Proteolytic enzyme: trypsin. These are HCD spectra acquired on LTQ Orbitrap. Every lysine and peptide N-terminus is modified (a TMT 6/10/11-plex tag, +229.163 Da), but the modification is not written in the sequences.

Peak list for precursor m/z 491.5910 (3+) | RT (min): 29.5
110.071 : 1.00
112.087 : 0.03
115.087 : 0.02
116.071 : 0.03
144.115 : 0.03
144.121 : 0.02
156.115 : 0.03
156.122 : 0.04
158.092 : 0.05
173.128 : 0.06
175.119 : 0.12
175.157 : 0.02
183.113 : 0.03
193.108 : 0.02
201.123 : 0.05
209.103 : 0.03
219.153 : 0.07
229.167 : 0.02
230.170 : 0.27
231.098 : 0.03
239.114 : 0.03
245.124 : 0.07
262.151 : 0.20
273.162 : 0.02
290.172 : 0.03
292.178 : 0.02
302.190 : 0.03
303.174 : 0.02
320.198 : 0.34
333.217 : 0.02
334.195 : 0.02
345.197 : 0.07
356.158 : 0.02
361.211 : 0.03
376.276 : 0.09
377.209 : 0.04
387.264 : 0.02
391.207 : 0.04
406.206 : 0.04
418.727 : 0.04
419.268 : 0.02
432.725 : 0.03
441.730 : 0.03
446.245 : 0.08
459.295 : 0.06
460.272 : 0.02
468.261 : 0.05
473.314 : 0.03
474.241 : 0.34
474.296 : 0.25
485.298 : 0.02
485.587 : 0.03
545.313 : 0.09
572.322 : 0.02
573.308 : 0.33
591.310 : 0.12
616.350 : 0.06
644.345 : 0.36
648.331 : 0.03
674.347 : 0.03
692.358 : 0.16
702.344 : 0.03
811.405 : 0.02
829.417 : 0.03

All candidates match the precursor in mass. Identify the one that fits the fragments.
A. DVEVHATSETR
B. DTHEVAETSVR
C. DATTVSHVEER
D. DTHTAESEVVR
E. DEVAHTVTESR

The peptide is DEVAHTVTESR (E). Ion types: b and y; matched: 3 for A, 7 for B, 2 for C, 3 for D and 11 for E.

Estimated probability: 0.99
Ions assigned:
- imm(H), 110.071
- b4, 644.345
- b2, 474.241
- b3, 573.308
- intact tag, 230.170
- y2, 262.151
- y6, 692.358
- y5, 591.310
- y1, 175.119
- a3, 545.313
- a2, 446.245
- b1, 345.197
- y2-17, 245.124
- a4, 616.350
- internal TV-28, 173.128
- internal TV, 201.123
- y1-17, 158.092
- b5^2, 391.207
- y7-18^2, 406.206
- b6^2, 441.730
- internal AH, 209.103
- b6-18^2, 432.725
- imm(R-17), 112.087
- y6-18, 674.347
- internal HT, 239.114
- y7, 829.417
- internal TV-18, 183.113
- internal TE, 231.098
- parent-18^3, 485.587
- y7-18, 811.405